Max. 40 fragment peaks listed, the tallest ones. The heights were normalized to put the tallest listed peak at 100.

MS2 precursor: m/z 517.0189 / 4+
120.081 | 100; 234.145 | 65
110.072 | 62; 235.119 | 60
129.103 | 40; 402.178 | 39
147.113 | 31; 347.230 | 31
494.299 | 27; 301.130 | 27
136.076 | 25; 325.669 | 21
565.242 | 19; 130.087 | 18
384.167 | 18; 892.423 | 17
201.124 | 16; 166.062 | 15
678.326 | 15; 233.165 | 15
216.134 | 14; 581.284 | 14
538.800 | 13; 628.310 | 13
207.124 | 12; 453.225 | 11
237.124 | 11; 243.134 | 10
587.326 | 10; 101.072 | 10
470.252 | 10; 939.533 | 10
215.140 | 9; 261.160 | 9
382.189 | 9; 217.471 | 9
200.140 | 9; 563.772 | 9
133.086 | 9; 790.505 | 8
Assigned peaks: y1 = 147.113, y2 = 234.145, y3 = 347.230, y4 = 494.299, y8 = 939.533, y9^2 = 538.800, y10^2 = 587.326, b3 = 402.178, b4 = 565.242, b5 = 678.326, b7 = 892.423, b9^2 = 563.772, y1-H2O = 129.103, y1-NH3 = 130.087, y2-H2O = 216.134, b3-H2O = 384.167, a2 = 237.124, LS internal = 201.124, PH-CO internal = 207.124, FL-CO internal = 233.165, PH internal = 235.119, FL internal = 261.160, YH internal = 301.130, PHF internal = 382.189, PHFA internal = 453.225, PHFAQ internal = 581.284, immonium Q = 101.072, immonium H = 110.072, immonium F = 120.081, immonium Y = 136.076
Peptide call: TYHYLVDPHFAQVFLSK
Confidence: secure, 99%
Modified residues: none | Chemical formula: C100H141N23O25 | Calculated mass: 2064.0469 Da | Intensity explained: 87% | Backbone bonds with an ion: 10 of 16 | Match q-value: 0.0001 | Source protein: Intermembrane lipid transfer protein VPS13B (VPS13B, Q7Z7G8) | Position in protein: 3992-4008 | Taxon: Homo sapiens | Residues the ladder does not order: T1-H3, V6-D7, F10-V13

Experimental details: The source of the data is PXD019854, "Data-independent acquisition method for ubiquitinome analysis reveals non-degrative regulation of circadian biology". Source organism: Homo sapiens. The enzyme used for digestion was trypsin. Setup: Q Exactive, HCD.